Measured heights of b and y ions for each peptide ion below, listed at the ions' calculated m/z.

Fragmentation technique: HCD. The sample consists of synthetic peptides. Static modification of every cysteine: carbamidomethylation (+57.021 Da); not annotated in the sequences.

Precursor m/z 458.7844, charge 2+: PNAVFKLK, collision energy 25
147.113: I = 24 = y1
212.103: I = 71 = b2
260.197: I = 16 = y2
283.140: I = 44 = b3
382.208: I = 20 = b4
385.732: I = 4 = b7^2
388.292: I = 11 = y3
410.258: I = 11 = y7^2
529.277: I = 7 = b5
535.360: I = 48 = y4
634.429: I = 43 = y5
657.372: I = 7 = b6
705.466: I = 97 = y6
770.456: I = 19 = b7
819.509: I = 100 = y7

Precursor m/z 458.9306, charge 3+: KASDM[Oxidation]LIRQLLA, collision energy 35
200.139: I = 4 = b2
203.139: I = 9 = y2
275.121: I = 6 = b5^2
287.171: I = 1 = b3
331.663: I = 1 = b6^2
402.198: I = 13 = b4
466.255: I = 22 = b8^2
530.284: I = 100 = b9^2
549.234: I = 8 = b5
586.826: I = 41 = b10^2
600.383: I = 5 = y5
643.368: I = 2 = b11^2
662.318: I = 4 = b6
713.467: I = 3 = y6
775.402: I = 1 = b7
826.551: I = 1 = y7
1059.562: I = 2 = b9
1172.646: I = 1 = b10

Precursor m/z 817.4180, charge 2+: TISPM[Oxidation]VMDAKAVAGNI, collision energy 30
132.102: I = 5 = y1
215.139: I = 24 = b2
246.145: I = 15 = y2
302.171: I = 21 = b3
303.166: I = 9 = y3
374.203: I = 11 = y4
666.836: I = 100 = y13^2
672.404: I = 10 = y7
710.352: I = 18 = y14^2
743.441: I = 12 = y8
858.468: I = 18 = y9
989.508: I = 34 = y10
1088.577: I = 26 = y11
1332.665: I = 8 = y13
1419.697: I = 16 = y14

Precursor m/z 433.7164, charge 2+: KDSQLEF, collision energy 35
166.086: I = 100 = y1
230.114: I = 2 = b4^2
244.129: I = 13 = b2
286.656: I = 1 = b5^2
295.129: I = 2 = y2
331.161: I = 3 = b3
351.177: I = 1 = b6^2
408.213: I = 1 = y3
459.220: I = 16 = b4
572.304: I = 14 = b5
701.346: I = 7 = b6